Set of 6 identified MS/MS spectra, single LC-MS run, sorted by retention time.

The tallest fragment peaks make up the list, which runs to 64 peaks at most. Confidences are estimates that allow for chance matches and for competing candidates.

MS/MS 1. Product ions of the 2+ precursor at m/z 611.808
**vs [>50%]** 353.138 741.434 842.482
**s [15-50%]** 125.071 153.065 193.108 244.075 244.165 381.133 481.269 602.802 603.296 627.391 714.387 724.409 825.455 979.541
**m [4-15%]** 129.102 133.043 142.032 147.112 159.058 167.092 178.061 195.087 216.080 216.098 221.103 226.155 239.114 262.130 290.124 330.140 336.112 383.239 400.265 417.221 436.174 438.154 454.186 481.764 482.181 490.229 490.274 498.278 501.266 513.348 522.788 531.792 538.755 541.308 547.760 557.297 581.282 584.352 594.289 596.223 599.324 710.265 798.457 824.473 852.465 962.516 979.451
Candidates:
1) [+26.0157]-C[+57.0215]GHTNNLRPK (confidence 0.90)
Explained intensity: 76% | Protein: Ubiquitin-ribosomal protein eL40 fusion protein (UBA52, P62987)
Labelled peaks: [(147.112, "y1"), (244.165, "y2"), (400.265, "y3"), (513.348, "y4"), (627.391, "y5"), (741.434, "y6"), (842.482, "y7"), (979.541, "y8"), (490.274, "y8(2+)"), (244.075, "b2"), (381.133, "b3"), (482.181, "b4"), (596.223, "b5"), (710.265, "b6"), (979.451, "b8"), (490.229, "b8(2+)"), (538.755, "b9(2+)"), (129.102, "y1-H2O"), (226.155, "y2-H2O"), (383.239, "y3-NH3"), (724.409, "y6-NH3"), (824.473, "y7-H2O"), (825.455, "y7-NH3"), (962.516, "y8-NH3"), (481.269, "y8-H2O(2+)"), (481.764, "y8-NH3(2+)"), (159.058, "a1"), (216.080, "a2"), (353.138, "a3"), (454.186, "a4"), (602.802, "prec-H2O(2+)"), (603.296, "prec-NH3(2+)"), (167.092, "internal-GH-CO"), (195.087, "internal-GH"), (216.098, "internal-TN"), (221.103, "internal-HT-H2O"), (239.114, "internal-HT"), (330.140, "internal-TNN"), (498.278, "internal-NNLR"), (133.043, "immonium C(cam)")]

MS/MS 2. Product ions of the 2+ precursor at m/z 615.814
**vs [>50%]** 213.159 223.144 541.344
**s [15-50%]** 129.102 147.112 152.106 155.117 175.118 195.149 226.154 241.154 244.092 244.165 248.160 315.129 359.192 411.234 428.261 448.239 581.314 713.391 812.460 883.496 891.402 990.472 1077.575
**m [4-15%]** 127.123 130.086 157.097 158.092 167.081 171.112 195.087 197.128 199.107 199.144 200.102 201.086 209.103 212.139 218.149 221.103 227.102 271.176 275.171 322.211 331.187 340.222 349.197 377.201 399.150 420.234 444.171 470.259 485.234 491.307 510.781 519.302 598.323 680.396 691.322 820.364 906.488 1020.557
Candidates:
1) [+26.0157]-LTVAENEAETK (confidence 0.85)
Explained intensity: 42% | Protein: Bifunctional glutamate/proline--tRNA ligase (EPRS1, P07814)
Labelled peaks: [(147.112, "y1"), (248.160, "y2"), (377.201, "y3"), (448.239, "y4"), (691.322, "y6"), (820.364, "y7"), (891.402, "y8"), (990.472, "y9"), (241.154, "b2"), (340.222, "b3"), (129.102, "y1-H2O"), (130.086, "y1-NH3"), (359.192, "y3-H2O"), (223.144, "b2-H2O"), (322.211, "b3-H2O"), (213.159, "a2"), (315.129, "internal-AEN"), (444.171, "internal-AENE")]

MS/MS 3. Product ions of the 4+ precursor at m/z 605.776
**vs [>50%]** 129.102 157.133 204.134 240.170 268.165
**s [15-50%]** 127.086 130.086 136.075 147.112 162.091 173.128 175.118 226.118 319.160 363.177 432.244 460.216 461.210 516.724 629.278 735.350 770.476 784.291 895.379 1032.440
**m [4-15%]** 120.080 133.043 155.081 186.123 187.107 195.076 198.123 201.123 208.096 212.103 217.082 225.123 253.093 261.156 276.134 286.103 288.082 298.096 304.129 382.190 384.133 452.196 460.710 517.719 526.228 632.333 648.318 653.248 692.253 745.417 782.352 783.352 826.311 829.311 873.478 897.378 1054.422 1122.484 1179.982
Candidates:
1) [+26.0157]-LQNGDLDHMIPQHC[+57.0215]SSELDGK (confidence 0.85)
Explained intensity: 50% | Protein: Metal cation symporter ZIP14 (SLC39A14, Q15043)
Labelled peaks: [(147.112, "y1"), (204.134, "y2"), (319.160, "y3"), (432.244, "y4"), (648.318, "y6"), (735.350, "y7"), (895.379, "y8"), (1032.440, "y9"), (516.724, "y9(2+)"), (629.278, "y11(2+)"), (268.165, "b2"), (460.216, "b8(2+)"), (129.102, "y1-H2O"), (130.086, "y1-NH3"), (186.123, "y2-H2O"), (187.107, "y2-NH3"), (240.170, "a2"), (363.177, "internal-PQH"), (382.190, "internal-HMI"), (384.133, "internal-DHM"), (133.043, "immonium C(cam)")]

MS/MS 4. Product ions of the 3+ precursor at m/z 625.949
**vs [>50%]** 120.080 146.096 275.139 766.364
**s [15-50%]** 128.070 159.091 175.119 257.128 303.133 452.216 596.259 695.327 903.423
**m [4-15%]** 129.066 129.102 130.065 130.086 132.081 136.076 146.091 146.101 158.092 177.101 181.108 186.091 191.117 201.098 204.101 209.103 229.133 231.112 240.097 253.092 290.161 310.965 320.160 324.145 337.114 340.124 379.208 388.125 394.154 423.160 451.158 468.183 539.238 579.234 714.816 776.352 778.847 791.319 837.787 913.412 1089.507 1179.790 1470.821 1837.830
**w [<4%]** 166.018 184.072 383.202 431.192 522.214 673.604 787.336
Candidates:
1) [+26.0157]-EFQQNNWHAVGC[+57.0215]GFR (confidence 0.90)
Explained intensity: 61% | Protein: Methionine adenosyltransferase 2 subunit beta (MAT2B, Q9NZL9)
Labelled peaks: [(175.119, "y1"), (379.208, "y3"), (539.238, "y4"), (596.259, "y5"), (695.327, "y6"), (766.364, "y7"), (903.423, "y8"), (452.216, "y8(2+)"), (1089.507, "y9"), (303.133, "b2"), (431.192, "b3"), (787.336, "b6"), (158.092, "y1-NH3"), (522.214, "y4-NH3"), (579.234, "y5-NH3"), (714.816, "y12-NH3(2+)"), (778.847, "y13-NH3(2+)"), (128.070, "a1"), (275.139, "a2"), (181.108, "internal-HA-CO"), (209.103, "internal-HA"), (324.145, "internal-WH"), (120.080, "immonium F"), (159.091, "immonium W")]

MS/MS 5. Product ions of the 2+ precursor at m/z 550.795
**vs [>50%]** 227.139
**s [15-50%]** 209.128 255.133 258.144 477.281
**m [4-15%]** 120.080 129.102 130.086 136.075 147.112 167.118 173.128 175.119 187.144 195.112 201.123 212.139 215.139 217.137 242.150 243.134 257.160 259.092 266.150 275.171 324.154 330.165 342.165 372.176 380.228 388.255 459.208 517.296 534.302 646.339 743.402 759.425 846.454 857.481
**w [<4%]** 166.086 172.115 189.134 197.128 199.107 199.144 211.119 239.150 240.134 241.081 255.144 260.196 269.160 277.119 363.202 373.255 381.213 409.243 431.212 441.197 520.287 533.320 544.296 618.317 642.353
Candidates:
1) [+26.0157]-DLSLEEIQK (confidence 0.85)
Explained intensity: 62%
Labelled peaks: [(147.112, "y1"), (275.171, "y2"), (388.255, "y3"), (517.296, "y4"), (646.339, "y5"), (759.425, "y6"), (846.454, "y7"), (255.133, "b2"), (342.165, "b3"), (129.102, "y1-H2O"), (130.086, "y1-NH3"), (257.160, "y2-H2O"), (258.144, "y2-NH3"), (324.154, "b3-H2O"), (227.139, "a2"), (173.128, "internal-LS-CO"), (201.123, "internal-LS"), (215.139, "internal-LE-CO"), (241.081, "internal-EE-H2O"), (242.150, "internal-IQ"), (243.134, "internal-LE"), (259.092, "internal-EE"), (330.165, "internal-SLE"), (372.176, "internal-LEE"), (459.208, "internal-SLEE")]

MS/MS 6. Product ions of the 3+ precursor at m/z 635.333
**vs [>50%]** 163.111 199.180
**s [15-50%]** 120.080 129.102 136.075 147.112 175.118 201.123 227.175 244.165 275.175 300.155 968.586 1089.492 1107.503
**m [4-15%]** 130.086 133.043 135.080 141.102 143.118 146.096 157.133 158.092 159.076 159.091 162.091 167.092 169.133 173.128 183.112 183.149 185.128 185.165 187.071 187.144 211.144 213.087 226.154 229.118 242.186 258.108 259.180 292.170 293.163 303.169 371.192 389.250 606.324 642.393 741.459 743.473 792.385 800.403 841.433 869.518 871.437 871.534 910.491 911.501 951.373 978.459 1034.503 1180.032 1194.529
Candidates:
1) LILADALC[+57.0215]YAH[+57.0215]TFNPK (confidence 0.90)
Explained intensity: 39% | Protein: Cytosol aminopeptidase (LAP3, P28838)
Labelled peaks: [(147.112, "y1"), (244.165, "y2"), (606.324, "y5"), (800.403, "y6"), (871.437, "y7"), (1034.503, "y8"), (1194.529, "y9"), (227.175, "b2"), (129.102, "y1-H2O"), (130.086, "y1-NH3"), (226.154, "y2-H2O"), (199.180, "a2"), (258.108, "internal-ADA"), (300.155, "internal-LAD"), (371.192, "internal-LADA"), (120.080, "immonium F"), (133.043, "immonium C(cam)"), (136.075, "immonium Y")]

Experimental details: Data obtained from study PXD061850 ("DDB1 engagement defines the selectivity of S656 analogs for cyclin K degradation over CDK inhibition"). This sample is of Homo sapiens origin. The enzyme used for digestion was trypsin. Note that the data were acquired on Q Exactive HF with HCD fragmentation.